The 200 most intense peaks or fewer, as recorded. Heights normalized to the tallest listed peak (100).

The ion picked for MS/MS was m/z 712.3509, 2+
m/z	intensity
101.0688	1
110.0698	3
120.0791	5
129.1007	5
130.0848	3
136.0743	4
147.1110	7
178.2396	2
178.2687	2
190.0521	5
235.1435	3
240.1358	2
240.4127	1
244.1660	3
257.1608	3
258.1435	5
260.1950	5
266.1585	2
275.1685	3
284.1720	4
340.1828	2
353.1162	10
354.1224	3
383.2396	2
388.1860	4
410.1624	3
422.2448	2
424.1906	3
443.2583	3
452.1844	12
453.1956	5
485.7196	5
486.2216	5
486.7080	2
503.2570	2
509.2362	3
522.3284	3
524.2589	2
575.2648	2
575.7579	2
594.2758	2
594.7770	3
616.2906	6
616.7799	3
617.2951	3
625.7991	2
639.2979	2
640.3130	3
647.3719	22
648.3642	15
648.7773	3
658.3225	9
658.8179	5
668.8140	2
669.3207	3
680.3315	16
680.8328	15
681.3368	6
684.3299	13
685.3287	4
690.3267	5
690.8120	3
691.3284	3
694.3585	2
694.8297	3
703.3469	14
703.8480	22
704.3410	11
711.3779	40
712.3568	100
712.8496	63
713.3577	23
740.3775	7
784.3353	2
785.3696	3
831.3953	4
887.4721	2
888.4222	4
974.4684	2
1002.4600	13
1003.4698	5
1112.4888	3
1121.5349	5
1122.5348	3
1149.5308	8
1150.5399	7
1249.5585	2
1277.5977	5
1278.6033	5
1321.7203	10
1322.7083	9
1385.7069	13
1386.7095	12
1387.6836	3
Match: (ac)-IREQDFGNFQK
Est. probability: 35%
Peak assignments: y1 147.11; y2 275.17; y3 422.24; y6 740.38; y9 1112.49; b5 684.33; b6 831.40; b7 888.42; b8 1002.46; b9 1149.53; b9(2+) 575.26; b10 1277.60; b10(2+) 639.30; y1-H2O 129.10; y1-NH3 130.08; y2-H2O 257.16; y2-NH3 258.14; y10-H2O(2+) 625.80; a8 974.47; a9 1121.53; parent-H2O(2+) 703.35; parent-NH3(2+) 703.85; F immonium 120.08; b5 isotope 685.33; b8 isotope 1003.47; a9 isotope 1122.53; b9 isotope 1150.54; b10 isotope 1278.60

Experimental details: Recorded for this sample: organism: Saccharomyces cerevisiae. Proteins were subjected to digestion with trypsin. Fragmentation was carried out by HCD.